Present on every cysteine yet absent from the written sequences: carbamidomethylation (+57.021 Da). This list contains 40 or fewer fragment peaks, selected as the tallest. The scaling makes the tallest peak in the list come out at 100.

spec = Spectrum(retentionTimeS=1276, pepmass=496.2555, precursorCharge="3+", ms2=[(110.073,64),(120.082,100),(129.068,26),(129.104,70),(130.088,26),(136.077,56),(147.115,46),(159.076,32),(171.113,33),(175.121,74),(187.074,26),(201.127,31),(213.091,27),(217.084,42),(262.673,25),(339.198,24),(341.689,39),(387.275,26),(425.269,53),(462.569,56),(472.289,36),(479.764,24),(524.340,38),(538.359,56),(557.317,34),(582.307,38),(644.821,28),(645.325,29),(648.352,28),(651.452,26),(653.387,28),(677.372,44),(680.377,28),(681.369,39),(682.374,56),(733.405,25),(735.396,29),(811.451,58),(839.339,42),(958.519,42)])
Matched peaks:
- 175.121: y(1)
- 387.275: y(3)
- 524.340: y(4)
- 262.673: y(4)²⁺
- 653.387: y(5)
- 811.451: y(7)
- 958.519: y(8)
- 479.764: y(8)²⁺
- 644.821: y(11)²⁺
- 462.569: y(12)³⁺
- 171.113: a(2)
- 110.073: imm. H
- 120.082: imm. F
- 645.325: y(11)²⁺ isotope
Assignment: TPDSQFGTEHVLR - 99%
PTMs: none
Precursor mass error: +15.8 ppm
Backbone bonds with an ion: 8 of 12
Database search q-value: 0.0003
Protein match: Extended synaptotagmin-1 (ESYT1, Q9BSJ8)
Position in protein: 638-650
Taxon: Homo sapiens
Observed mass: 1485.745 Da

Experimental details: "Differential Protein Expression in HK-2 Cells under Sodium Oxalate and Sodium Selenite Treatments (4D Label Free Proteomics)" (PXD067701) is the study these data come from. Origin (species): Homo sapiens. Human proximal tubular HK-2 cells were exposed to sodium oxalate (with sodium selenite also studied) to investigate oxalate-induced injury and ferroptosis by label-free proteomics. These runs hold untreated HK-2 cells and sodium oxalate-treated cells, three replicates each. Conditions of this sample: strain: HK-2; material: cells; treatment: sodium oxalate. Digestion was done with trypsin. MS2 spectra: HCD, acquired on Q Exactive.